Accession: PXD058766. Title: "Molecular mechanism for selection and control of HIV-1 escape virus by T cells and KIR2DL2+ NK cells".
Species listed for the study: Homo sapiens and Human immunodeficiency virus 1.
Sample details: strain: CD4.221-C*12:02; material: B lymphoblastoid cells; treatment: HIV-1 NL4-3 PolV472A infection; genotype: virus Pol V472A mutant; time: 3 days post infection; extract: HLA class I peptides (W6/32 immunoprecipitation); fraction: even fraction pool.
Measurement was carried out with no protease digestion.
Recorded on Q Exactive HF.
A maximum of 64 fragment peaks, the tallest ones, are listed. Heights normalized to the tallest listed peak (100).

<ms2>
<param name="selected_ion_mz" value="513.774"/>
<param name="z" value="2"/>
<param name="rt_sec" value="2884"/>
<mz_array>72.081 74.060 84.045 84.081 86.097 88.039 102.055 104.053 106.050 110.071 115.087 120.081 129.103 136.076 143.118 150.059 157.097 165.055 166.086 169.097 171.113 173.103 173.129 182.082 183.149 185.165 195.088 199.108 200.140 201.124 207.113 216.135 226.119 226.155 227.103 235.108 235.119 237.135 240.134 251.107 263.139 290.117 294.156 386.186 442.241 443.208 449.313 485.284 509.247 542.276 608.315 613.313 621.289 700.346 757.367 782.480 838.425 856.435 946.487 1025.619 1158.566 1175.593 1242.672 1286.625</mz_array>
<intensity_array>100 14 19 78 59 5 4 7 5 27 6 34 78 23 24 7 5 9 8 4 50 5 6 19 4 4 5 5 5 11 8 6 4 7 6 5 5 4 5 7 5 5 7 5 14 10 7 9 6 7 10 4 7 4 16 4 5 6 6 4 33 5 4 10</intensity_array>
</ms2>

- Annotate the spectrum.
  y1 +M 150.06; y3 +HV 386.19; y4 +G 443.21; y5 +V 542.28; y6 +A 613.31; y7 +S 700.35; y8 +G 757.37; y9 +V 856.44; b2 +VA 171.11; y9-H2O 838.43; a2 143.12; internal-VGH 294.16; imm. V 72.08; imm. M 104.05; imm. H 110.07

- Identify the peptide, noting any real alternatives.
  VAVGSAVGHVM
Match confidence: high